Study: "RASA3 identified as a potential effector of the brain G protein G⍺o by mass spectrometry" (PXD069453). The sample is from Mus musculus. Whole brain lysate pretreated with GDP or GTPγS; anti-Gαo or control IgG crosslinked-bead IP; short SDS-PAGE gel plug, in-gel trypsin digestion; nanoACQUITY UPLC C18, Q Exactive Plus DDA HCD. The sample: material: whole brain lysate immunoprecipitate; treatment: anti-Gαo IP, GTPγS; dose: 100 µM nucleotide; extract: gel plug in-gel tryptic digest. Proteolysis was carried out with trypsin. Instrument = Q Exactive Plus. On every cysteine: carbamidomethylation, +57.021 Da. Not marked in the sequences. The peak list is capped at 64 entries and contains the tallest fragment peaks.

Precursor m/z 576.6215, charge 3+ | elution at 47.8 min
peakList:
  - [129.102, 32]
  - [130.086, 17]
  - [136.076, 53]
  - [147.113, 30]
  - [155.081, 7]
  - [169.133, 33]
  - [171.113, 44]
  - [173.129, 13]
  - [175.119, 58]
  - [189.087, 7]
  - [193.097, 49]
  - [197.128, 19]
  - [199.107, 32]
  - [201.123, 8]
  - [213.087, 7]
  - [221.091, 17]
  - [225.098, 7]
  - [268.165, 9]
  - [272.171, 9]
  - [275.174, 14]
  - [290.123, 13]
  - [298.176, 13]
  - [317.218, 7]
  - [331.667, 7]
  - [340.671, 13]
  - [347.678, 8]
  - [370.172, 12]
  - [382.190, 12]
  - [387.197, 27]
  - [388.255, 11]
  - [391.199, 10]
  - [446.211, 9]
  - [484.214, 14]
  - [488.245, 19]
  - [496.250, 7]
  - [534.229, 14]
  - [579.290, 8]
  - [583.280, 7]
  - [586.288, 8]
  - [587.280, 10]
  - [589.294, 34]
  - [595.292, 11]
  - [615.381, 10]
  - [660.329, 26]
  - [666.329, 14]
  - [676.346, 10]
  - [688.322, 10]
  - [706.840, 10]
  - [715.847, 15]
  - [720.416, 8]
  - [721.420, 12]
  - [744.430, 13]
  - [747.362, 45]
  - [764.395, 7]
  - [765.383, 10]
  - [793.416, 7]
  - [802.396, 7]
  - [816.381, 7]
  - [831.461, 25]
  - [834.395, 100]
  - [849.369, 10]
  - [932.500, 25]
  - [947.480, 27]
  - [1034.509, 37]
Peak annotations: 175.12 y1 | 387.20 y3 | 488.25 y4 | 589.29 y5 | 660.33 y6 | 747.36 y7 | 834.40 y8 | 947.48 y9 | 1034.51 y10 | 586.29 y11²⁺ | 715.85 y14²⁺ | 765.38 y15²⁺ | 199.11 b2 | 298.18 b3 | 347.68 b7²⁺ | 391.20 b8²⁺ | 370.17 y3-NH3 | 816.38 y8-H2O | 706.84 y14-H2O²⁺ | 676.35 b7-H2O | 382.19 b8-H2O²⁺ | 171.11 a2 | 169.13 int PV-CO | 173.13 int SI-CO | 189.09 int ST | 197.13 int PV | 201.12 int SI | 213.09 int PD | 225.10 int HS | 268.17 int PVA
First choice: TPVASTHSISSATTPDR - 0.99
Modifications: none; Chemical formula: C71H118N22O28; Monoisotopic mass: 1726.8486 Da; Error: -3.4 ppm; Bond coverage: 12 of 16; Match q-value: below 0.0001; Protein: MAP/microtubule affinity-regulating kinase 3 (Mark3, Q03141); Position in protein: 536-552; Neutral mass: 1726.843 Da